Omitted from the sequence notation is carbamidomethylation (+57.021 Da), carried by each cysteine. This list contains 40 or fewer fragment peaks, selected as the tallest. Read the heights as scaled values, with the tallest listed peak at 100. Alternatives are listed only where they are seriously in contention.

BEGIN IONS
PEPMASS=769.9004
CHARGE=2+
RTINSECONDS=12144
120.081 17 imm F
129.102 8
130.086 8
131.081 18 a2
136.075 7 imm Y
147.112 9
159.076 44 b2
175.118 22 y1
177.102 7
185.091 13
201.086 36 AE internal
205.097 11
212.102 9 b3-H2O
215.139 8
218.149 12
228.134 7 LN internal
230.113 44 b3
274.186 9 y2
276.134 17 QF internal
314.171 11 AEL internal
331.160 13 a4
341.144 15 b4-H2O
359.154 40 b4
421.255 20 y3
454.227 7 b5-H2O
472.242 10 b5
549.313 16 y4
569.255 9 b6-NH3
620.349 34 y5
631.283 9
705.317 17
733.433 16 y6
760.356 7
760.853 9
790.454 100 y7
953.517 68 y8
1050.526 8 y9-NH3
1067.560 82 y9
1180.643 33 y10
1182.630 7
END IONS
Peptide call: SAAELNYGLAQFVR
Certainty: near certain
Modified residues: none | Chemical formula: C69H107N19O21 | Calculated mass: 1537.7889 Da | Precursor error: -1.7 ppm | Intensity explained: 85% | Source protein: Zinc finger MYM-type protein 3 (ZMYM3, Q14202) | Measured neutral mass: 1537.786 Da | Stretches of unproven order: S1-A2

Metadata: Species: Homo sapiens. Sample details: strain: K562; treatment: none (nuclear proteome); extract: nuclear extract, FASP digest; method: label-free, SAX fractionation; fraction: SAX pH 8. The data were collected using HCD fragmentation.